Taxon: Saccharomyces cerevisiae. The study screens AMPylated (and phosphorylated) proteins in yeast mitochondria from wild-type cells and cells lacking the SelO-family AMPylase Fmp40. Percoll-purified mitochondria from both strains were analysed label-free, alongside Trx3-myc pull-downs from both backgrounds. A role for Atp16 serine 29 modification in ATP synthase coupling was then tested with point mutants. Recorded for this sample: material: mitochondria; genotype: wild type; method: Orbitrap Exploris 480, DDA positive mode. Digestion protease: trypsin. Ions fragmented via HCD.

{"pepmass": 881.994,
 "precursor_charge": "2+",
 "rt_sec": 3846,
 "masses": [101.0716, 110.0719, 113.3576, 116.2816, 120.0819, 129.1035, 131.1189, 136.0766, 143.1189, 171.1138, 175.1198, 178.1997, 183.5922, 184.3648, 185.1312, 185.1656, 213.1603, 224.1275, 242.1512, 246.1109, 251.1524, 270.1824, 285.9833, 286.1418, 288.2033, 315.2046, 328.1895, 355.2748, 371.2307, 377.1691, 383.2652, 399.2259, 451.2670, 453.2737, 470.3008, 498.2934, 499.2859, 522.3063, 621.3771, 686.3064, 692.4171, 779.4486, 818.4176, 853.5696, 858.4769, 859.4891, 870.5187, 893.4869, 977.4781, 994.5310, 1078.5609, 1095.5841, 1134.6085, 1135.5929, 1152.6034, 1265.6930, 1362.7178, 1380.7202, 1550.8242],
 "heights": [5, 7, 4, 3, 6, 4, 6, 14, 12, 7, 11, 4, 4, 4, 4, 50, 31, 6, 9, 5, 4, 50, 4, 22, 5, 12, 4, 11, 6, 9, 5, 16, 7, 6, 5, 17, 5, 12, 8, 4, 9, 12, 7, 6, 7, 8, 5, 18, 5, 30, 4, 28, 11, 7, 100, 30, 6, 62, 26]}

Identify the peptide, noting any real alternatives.
VIGIDLGTTNSAVAYIR (very strong)

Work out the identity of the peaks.
136.0766 (Y immonium), 143.1189 (int. IG-CO), 171.1138 (int. IG), 175.1198 (y1), 185.1656 (a2), 213.1603 (b2), 242.1512 (int. AVA), 270.1824 (b3), 286.1418 (int. GID), 288.2033 (y2), 355.2748 (a4), 383.2652 (b4), 399.2259 (int. IGID), 451.2670 (y3), 470.3008 (a5), 498.2934 (b5), 522.3063 (y4), 621.3771 (y5), 692.4171 (y6), 779.4486 (y7), 893.4869 (y8), 994.5310 (y9), 1078.5609 (y10-NH3), 1095.5841 (y10), 1134.6085 (y11-H2O), 1135.5929 (y11-NH3), 1152.6034 (y11), 1265.6930 (y12), 1362.7178 (y13-H2O), 1380.7202 (y13), 1550.8242 (y15)

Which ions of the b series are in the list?
b2, b3, b4 and b5.

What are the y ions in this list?
y1, y2, y3, y4, y5, y6, y7, y8, y9, y10, y11, y12, y13 and y15.